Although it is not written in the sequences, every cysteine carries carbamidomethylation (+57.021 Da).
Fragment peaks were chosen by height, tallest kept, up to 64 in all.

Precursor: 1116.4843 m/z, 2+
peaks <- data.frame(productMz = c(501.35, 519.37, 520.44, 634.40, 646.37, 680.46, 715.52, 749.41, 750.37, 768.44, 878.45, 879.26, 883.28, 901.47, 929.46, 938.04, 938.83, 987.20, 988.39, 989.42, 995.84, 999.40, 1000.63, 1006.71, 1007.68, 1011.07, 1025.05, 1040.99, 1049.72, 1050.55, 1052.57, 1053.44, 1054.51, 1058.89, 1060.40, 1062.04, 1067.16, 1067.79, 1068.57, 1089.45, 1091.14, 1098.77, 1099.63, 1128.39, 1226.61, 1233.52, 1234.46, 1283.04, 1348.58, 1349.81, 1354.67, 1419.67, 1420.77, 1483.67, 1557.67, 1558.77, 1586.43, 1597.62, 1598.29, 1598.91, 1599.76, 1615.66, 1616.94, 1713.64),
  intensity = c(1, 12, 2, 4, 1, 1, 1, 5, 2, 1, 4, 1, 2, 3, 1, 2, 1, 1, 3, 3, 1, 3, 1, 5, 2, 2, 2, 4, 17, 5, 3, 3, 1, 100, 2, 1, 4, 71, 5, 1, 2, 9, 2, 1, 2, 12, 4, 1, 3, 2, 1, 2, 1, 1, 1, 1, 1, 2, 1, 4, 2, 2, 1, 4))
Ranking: {"LKTESSS(+79.97)ADNIQEDDGSSLR": "moderate, 75%", "LKTES(+79.97)SSADNIQEDDGSSLR": "very low, 10%", "LKTESS(+79.97)SADNIQEDDGSSLR": "very low, 10%"}
Same sequence; the site is what is uncertain.
Matched peaks (first sequence): precursor-H3PO4++ (1067.79), y11 (1233.52), y5 (519.37), y9 (1006.71), y7 (749.41), y11 isotope (1234.46), b15 (1713.64), y8 (878.45), b14 (1598.91), y6 (634.40), y12 (1348.58), b9 (999.40), b9-H3PO4 (901.47), y9-NH3 (989.42), y9-H2O (988.39), y9 isotope (1007.68), y13 (1419.67), b14 isotope (1599.76), y7 isotope (750.37), y19-H3PO4++ (1011.07), y5 isotope (520.44), y13 isotope (1420.77), y8 isotope (879.26), b7-H3PO4 (715.52)

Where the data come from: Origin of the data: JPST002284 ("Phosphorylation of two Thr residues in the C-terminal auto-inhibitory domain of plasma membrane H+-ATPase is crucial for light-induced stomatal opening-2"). Sample species: Arabidopsis thaliana. Sample conditions: material: guard cell protoplasts; extract: phosphopeptide enrichment (HAMMOC titania). Protease: trypsin. Instrument of acquisition: LTQ Orbitrap. The fragment scans are low resolution (about ±0.5 m/z).